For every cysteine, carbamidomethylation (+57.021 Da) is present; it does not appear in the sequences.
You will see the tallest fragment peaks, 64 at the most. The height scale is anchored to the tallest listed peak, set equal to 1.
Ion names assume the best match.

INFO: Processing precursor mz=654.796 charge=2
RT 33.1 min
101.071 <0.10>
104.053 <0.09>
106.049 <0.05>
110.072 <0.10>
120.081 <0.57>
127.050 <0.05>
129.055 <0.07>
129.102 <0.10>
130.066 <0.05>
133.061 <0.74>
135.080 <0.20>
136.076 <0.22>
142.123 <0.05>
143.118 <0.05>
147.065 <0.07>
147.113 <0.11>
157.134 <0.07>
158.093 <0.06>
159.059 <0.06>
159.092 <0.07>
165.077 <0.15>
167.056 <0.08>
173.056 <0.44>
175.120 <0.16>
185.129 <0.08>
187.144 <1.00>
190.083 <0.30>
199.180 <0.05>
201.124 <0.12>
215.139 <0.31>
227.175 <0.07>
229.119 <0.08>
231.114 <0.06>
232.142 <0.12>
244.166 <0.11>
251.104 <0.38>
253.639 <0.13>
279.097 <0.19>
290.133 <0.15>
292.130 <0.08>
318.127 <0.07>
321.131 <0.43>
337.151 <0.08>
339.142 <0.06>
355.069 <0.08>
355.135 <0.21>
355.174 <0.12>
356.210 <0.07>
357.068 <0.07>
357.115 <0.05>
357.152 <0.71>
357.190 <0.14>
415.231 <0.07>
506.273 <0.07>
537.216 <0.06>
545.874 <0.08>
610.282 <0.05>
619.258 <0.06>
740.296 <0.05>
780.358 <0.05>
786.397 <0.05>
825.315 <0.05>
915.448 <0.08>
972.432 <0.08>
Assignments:
* 187.144 = a2
* 133.061 = y1
* 120.081 = imm. F
* 173.056 = y2-NH3
* 215.139 = b2
* 190.083 = y2
* 110.072 = imm. H
* 337.151 = y3
* 610.282 = b5
Assignment: TIEEHFTNFGN
Estimated confidence: firm
Modified residues: none
Molecular formula: C58H81N15O20
Calculated monoisotopic mass: 1307.5782 Da
Explained intensity: 37%
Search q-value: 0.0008
Source protein: Apolipoprotein C-I (apoc1, A0A1S3N6L4)
Protein positions: 26-36
Species: Salmo salar
Neutral mass: 1307.577 Da
Stretches of unproven order: T1-I2, E3-H5, F6-N8

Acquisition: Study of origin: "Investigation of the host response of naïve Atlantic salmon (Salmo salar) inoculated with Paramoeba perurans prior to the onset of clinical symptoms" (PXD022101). The sample is from Salmo salar. Conditions of this sample: material: blood serum. Protease used: trypsin. Mass spectrometer: Q Exactive. Fragmentation method: HCD.